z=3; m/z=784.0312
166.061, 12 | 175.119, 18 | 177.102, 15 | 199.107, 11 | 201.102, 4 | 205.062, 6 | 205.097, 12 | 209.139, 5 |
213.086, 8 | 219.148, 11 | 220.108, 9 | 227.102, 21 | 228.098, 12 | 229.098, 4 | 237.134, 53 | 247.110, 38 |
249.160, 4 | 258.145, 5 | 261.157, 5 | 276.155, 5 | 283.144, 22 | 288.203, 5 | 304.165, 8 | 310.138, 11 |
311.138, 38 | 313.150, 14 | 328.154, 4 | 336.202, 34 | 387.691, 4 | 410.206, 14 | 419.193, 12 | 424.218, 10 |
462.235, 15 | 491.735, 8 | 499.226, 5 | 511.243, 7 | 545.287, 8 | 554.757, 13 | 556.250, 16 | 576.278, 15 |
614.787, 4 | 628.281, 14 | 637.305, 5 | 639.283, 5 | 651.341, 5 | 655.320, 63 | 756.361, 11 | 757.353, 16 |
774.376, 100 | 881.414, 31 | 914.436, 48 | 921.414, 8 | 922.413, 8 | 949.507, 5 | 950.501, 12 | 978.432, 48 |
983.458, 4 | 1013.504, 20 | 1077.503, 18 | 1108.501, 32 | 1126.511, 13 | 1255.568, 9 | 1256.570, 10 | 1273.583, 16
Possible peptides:
* VHVGFDPETGSFVGM[Oxidation]PTNWEK | secure, 99%
PTMs: oxidation on M15
Intensity explained: 71%
Bond coverage: 13 of 20
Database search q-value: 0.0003
Taxon: Saccharomyces cerevisiae
Measured neutral mass: 2349.072 Da
Residues the ladder does not order: V1-H2, G4-D6, P7-E8, G10-S11, P16-T17, E20-K21
Assigned peaks: 276.155 (y2), 462.235 (y3), 576.278 (y4), 774.376 (y6), 387.691 (y6^2), 921.414 (y7), 978.432 (y8), 1077.503 (y9), 237.134 (b2), 336.202 (b3), 655.320 (b6), 881.414 (b8), 491.735 (b9^2), 1126.511 (b11), 1273.583 (b12), 258.145 (y2-H2O), 756.361 (y6-H2O), 757.353 (y6-NH3), 914.436 (y8-CH4SO), 1013.504 (y9-CH4SO), 511.243 (b10-H2O^2), 1108.501 (b11-H2O), 554.757 (b11-H2O^2), 1255.568 (b12-H2O), 209.139 (a2), 177.102 (internal-GF-CO), 199.107 (internal-PT), 205.062 (internal-GM[Oxidation]), 205.097 (internal-GF), 213.086 (internal-DP), 227.102 (internal-PE), 304.165 (internal-VGF), 313.150 (internal-PTN), 419.193 (internal-VGFD), 499.226 (internal-PTNW), 922.413 (y7 M+1), 1256.570 (b12-H2O M+1)

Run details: Sample: Saccharomyces cerevisiae. Sample conditions: material: purified Dot1p protein (gel band). Enzymatic digestion was performed using trypsin. MS used: Q Exactive HF.